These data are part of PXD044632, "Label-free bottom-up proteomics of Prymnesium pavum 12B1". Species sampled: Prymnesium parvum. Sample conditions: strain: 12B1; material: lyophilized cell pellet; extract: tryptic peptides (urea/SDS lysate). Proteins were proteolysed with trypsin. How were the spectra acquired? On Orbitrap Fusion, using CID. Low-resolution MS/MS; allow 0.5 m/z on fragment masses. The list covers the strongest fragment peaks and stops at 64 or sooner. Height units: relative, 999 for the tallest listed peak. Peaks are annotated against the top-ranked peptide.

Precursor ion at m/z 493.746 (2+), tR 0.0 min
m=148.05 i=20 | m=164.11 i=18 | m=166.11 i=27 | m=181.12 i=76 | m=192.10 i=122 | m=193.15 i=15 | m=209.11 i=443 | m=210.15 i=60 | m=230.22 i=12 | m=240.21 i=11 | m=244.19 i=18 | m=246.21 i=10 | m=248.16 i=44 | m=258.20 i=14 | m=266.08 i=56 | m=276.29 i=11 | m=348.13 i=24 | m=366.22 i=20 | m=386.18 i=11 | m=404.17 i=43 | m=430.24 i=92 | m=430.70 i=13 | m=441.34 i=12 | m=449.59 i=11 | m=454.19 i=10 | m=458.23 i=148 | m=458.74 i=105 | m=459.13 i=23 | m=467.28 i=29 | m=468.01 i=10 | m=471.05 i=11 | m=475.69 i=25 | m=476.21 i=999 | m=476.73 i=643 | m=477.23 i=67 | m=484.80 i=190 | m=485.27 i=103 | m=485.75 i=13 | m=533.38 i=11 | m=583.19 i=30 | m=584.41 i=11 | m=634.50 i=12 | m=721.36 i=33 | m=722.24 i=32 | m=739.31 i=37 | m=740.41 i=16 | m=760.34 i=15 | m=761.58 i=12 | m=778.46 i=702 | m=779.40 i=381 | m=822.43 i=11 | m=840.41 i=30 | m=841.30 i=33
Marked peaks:
181.12 → a2
192.10 → b2-17
209.11 → b2
266.08 → b3
404.17 → y4
458.23 → y9(2+)
484.80 → precursor-18(2+)
583.19 → b6
739.31 → b8
740.41 → b8+i
778.46 → y8
779.40 → y8+i
840.41 → b9
Likeliest peptide: AHGSTEGVTK
Probability correct: 99%
Modified residues: none; Molecular formula: C40H67N13O16; Theoretical neutral mass: 985.4829 Da; Share of listed intensity explained: 46%; Backbone bonds with an ion: 6 of 9; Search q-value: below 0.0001; Observed mass: 985.477 Da; Residues the ladder does not order: S4-E6, G7-V8